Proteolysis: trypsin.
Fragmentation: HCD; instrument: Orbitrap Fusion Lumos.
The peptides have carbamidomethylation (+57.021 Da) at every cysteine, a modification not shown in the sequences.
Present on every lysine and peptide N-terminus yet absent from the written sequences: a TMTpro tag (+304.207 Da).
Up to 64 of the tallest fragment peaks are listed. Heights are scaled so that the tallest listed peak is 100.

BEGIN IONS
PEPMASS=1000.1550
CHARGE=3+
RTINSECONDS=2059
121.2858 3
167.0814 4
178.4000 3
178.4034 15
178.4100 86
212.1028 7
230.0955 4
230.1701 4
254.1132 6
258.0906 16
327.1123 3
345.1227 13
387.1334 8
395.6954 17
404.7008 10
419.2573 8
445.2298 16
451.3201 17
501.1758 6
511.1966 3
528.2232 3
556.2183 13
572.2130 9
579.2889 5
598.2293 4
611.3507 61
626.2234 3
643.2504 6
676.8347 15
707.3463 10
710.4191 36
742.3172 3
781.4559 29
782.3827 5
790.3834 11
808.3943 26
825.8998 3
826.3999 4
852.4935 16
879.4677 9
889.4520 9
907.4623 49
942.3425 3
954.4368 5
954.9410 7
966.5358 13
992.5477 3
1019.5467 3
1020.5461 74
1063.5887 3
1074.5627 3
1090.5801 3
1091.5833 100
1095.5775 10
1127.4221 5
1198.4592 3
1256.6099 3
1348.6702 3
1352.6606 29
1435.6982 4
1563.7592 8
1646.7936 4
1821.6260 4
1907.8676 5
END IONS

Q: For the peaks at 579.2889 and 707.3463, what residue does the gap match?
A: Peak-to-peak difference 128.0574; matches glutamine (Q), residue mass 128.0586.

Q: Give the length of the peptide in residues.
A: Its length is 21 residues.

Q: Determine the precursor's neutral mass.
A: 2997.443 Da, calculated as (m/z − 1.00728) × 3.

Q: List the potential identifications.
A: NCQTVLAPCSPNPCENAAVCK - firm, 99%

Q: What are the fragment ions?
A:
212.1028: PN internal
230.0955: PC-CO internal
258.0906: PC internal
327.1123: PCS-H2O internal
345.1227: PCS internal
387.1334: PCE internal
419.2573: b1
451.3201: y1
501.1758: NPCE internal
556.2183: PCSPN internal
572.2130: PCENA internal
579.2889: b2
598.2293: PNPCE internal
611.3507: y2
643.2504: PCENAA internal
676.8347: y9^2+
707.3463: b3
710.4191: y3
781.4559: y4
782.3827: y11^2+
790.3834: b4-H2O
808.3943: b4
825.8998: y12^2+
826.3999: y12^2+ M+1
852.4935: y5
879.4677: a5
889.4520: b5-H2O
907.4623: b5
954.4368: y14^2+
954.9410: y14^2+ M+1
966.5358: y6
992.5477: a6
1020.5461: b6
1063.5887: a7
1074.5627: b7-NH3
1091.5833: b7
1095.5775: y7
1348.6702: b9
1352.6606: y9
1435.6982: b10
1563.7592: y11
1646.7936: b12
1907.8676: y14

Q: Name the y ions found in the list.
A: y1, y2, y3, y4, y5, y6, y7, y9, y11, y12 and y14.

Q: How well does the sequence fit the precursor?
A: +0.2 ppm, based on a calculated m/z of 1000.1548.

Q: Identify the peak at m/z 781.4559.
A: m/z 781.4559: y4, the last 4 residues (AVCK), charge 1+.